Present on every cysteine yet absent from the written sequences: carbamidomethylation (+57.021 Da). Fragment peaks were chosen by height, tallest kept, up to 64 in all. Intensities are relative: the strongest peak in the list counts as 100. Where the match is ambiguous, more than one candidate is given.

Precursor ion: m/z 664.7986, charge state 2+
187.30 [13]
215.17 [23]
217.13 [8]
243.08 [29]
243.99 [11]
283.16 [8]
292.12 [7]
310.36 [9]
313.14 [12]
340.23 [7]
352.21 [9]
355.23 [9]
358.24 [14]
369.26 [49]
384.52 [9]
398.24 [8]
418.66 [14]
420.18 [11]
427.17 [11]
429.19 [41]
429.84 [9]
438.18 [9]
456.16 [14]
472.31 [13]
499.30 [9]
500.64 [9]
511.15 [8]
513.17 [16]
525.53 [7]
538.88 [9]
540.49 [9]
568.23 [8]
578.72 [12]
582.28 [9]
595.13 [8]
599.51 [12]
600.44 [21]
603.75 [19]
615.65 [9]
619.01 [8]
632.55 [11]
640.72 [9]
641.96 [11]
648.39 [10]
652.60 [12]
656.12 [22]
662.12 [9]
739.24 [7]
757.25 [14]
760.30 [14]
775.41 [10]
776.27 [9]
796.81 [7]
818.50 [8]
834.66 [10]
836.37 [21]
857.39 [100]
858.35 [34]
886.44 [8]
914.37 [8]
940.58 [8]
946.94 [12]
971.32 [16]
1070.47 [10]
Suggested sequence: LEDNPCSGSPPR, secure
Modified residues: only the fixed ones; Elemental formula: C53H85N17O21S; Calculated mass: 1327.5827 Da; Precursor mass error: -0.0 ppm; Cleavages seen: 8 of 11; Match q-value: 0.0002; Protein: CTD small phosphatase-like protein 2 (Ctdspl2, Q8BG15); Species: Mus musculus; Residues the ladder does not order: L1-E2, P10-R12
Fragment annotation:
187.30 [13] ?
215.17 [23] a2
217.13 [8] ?
243.08 [29] b2
243.99 [11] ?
283.16 [8] ?
292.12 [7] ?
310.36 [9] ?
313.14 [12] ?
340.23 [7] b3-H2O
352.21 [9] y3-NH3
355.23 [9] ?
358.24 [14] b3
369.26 [49] y3
384.52 [9] ?
398.24 [8] ?
418.66 [14] ?
420.18 [11] ?
427.17 [11] ?
429.19 [41] y8^2
429.84 [9] ?
438.18 [9] y4-H2O
456.16 [14] y4
472.31 [13] b4
499.30 [9] ?
500.64 [9] ?
511.15 [8] ?
513.17 [16] y5
525.53 [7] ?
538.88 [9] ?
540.49 [9] ?
568.23 [8] ?
578.72 [12] ?
582.28 [9] y6-H2O
595.13 [8] ?
599.51 [12] ?
600.44 [21] y6
603.75 [19] ?
615.65 [9] ?
619.01 [8] ?
632.55 [11] ?
640.72 [9] ?
641.96 [11] ?
648.39 [10] ?
652.60 [12] ?
656.12 [22] ?
662.12 [9] ?
739.24 [7] ?
757.25 [14] ?
760.30 [14] y7
775.41 [10] ?
776.27 [9] ?
796.81 [7] ?
818.50 [8] ?
834.66 [10] ?
836.37 [21] ?
857.39 [100] y8
858.35 [34] y8+i
886.44 [8] ?
914.37 [8] ?
940.58 [8] ?
946.94 [12] ?
971.32 [16] y9
1070.47 [10] ?

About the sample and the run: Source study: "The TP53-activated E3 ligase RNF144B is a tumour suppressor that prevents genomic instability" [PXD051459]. Taxon: Mus musculus. Conditions of this sample: material: oncogene-expressing (E1A, HRas G12V) mouse embryonic fibroblasts; genotype: control shRNA (Renilla); medium: DMEM with 10% FBS. Protein digestion was performed with trypsin. Spectra were recorded on Orbitrap Eclipse using HCD fragmentation. Fragments were measured at unit resolution, so match them within 0.5 m/z.